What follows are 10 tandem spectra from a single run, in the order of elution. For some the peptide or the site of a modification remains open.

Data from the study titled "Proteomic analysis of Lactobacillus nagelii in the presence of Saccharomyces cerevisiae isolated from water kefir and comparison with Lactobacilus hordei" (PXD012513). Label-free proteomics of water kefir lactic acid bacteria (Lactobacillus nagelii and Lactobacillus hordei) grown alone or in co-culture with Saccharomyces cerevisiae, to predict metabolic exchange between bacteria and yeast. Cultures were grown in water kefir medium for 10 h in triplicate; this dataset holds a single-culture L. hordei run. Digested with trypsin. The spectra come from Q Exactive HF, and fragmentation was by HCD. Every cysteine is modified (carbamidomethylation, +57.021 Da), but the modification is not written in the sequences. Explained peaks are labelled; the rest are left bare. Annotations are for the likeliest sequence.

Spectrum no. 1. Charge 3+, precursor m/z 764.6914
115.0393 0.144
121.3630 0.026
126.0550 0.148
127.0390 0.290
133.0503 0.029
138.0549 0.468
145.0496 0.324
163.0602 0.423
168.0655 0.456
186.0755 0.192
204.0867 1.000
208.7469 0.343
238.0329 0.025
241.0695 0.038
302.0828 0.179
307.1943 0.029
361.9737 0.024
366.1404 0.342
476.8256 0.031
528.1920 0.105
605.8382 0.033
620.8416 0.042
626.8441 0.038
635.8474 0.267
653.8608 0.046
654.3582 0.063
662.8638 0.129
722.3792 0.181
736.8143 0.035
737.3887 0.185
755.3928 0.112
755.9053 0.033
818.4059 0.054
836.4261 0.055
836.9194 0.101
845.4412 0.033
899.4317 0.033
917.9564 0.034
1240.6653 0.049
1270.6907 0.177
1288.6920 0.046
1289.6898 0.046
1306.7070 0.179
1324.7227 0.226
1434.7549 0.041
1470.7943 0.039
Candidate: no peptide assigned
Observed mass: 2291.052 Da

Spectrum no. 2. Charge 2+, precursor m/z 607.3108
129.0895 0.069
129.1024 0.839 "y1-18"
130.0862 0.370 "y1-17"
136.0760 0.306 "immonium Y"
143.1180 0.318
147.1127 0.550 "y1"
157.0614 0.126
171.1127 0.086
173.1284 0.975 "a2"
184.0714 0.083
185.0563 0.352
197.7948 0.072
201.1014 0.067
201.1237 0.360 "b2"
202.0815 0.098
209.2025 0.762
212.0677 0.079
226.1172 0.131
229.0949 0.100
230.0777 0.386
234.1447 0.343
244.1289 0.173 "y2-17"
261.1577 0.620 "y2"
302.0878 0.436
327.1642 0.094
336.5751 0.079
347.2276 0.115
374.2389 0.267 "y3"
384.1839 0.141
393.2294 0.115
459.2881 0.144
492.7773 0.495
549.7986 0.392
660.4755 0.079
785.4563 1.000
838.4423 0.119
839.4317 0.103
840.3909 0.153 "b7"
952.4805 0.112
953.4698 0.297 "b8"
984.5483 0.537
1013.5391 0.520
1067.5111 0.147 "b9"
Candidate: TVDVFDYINK
Confidence: unlikely, 30%
Next best: anything else, likely, 70%
Observed mass: 1212.607 Da

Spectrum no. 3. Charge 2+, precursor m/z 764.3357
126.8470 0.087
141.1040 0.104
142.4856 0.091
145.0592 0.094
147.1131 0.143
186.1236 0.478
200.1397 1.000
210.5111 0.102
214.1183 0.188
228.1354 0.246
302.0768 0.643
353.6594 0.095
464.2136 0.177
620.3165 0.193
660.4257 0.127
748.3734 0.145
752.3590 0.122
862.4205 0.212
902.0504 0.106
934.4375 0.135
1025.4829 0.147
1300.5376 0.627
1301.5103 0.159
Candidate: unknown
Observed mass: 1526.657 Da

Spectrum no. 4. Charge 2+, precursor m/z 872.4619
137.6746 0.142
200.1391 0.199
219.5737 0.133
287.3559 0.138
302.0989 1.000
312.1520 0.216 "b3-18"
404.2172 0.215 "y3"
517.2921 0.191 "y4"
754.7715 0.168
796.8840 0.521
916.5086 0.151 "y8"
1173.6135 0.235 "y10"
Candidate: ISELQEQNATILQEK
Confidence: probable, 90%
Formula: C74H126N20O28
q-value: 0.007
Observed mass: 1742.909 Da
Order not fixed by the main ion series: I1-Q5, E6-Q7, N8-I11, Q13-K15

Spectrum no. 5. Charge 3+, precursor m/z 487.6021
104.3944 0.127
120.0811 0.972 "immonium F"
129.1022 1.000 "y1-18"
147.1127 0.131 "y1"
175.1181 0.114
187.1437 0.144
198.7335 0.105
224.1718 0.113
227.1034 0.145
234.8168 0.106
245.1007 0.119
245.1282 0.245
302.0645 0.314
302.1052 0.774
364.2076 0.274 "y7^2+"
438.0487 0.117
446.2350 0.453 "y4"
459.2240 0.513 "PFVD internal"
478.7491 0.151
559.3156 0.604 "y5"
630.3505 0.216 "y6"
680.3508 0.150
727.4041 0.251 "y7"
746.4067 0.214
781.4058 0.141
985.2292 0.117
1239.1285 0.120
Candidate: FKPFVDPALANNK
Confidence: probable, 90%
Formula: C69H105N17O18
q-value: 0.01
Observed mass: 1459.784 Da
Order not fixed by the main ion series: F1-D6, A10-N12

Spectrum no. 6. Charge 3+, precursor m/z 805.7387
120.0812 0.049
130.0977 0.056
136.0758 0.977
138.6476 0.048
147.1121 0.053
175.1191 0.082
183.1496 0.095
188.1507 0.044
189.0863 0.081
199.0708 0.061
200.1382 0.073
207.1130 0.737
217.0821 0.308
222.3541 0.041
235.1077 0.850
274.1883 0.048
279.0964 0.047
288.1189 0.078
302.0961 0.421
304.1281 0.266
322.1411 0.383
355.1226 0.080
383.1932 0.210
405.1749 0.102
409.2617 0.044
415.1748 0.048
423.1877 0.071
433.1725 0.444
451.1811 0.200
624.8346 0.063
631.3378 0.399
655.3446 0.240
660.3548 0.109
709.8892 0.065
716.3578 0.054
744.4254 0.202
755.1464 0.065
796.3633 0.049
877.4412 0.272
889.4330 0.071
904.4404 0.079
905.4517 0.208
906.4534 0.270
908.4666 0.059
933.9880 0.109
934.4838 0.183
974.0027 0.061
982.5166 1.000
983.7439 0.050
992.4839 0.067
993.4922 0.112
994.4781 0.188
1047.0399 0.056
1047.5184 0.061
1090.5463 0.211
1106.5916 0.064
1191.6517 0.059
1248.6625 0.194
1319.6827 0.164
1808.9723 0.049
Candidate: no peptide assigned
Observed mass: 2414.194 Da
Part of the spectrum fits: YASEPLGDYVAGPNHVLPTGGTAK, 3+, precursor 805.40. Ions: y1 147.1121, b2 235.1077, b3 322.1411, b4 451.1811, y7 631.3378, y8 744.4254, y12 1191.6517, y13 1248.6625

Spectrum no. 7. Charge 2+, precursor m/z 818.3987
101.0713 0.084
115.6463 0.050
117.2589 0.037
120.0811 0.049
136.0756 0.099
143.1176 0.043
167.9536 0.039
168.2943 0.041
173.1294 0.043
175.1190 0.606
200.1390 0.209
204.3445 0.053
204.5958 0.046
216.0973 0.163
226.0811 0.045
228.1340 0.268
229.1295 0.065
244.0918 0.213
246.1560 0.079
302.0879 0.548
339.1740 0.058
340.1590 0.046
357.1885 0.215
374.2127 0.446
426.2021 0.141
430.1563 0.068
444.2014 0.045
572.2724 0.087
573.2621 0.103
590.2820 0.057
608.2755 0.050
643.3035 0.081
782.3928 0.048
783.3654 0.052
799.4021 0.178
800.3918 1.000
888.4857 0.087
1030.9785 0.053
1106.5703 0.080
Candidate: not identified
Observed mass: 1634.783 Da

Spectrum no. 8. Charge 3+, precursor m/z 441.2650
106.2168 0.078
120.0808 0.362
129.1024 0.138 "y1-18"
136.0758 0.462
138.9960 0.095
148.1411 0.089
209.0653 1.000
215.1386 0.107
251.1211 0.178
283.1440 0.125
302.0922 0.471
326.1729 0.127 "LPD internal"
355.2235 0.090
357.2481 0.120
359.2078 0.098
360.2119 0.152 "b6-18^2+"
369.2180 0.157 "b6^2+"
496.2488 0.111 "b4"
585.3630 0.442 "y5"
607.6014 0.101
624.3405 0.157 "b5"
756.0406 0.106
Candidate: [-17.0265]-QRLDKLPDLIK
Confidence: possible, 50%
Next best: anything else, possible, 50%
Observed mass: 1320.773 Da

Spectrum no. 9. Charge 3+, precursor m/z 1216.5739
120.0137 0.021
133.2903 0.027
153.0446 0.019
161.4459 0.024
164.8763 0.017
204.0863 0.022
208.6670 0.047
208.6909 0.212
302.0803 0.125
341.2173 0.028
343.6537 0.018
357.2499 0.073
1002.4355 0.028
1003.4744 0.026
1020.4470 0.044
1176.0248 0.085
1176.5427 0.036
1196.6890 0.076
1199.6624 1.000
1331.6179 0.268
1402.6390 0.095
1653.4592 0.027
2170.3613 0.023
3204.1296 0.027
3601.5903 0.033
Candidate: unknown
Observed mass: 3646.700 Da

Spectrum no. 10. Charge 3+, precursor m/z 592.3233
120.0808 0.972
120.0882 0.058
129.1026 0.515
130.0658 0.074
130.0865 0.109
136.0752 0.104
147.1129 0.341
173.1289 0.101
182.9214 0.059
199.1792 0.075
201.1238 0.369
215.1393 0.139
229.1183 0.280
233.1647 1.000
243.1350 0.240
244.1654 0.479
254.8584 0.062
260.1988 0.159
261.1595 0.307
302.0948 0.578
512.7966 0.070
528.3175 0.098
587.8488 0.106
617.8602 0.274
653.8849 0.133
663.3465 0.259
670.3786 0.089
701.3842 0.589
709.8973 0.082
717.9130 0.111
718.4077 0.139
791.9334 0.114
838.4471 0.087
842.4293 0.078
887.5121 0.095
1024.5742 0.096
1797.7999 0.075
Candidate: no peptide assigned
Observed mass: 1773.948 Da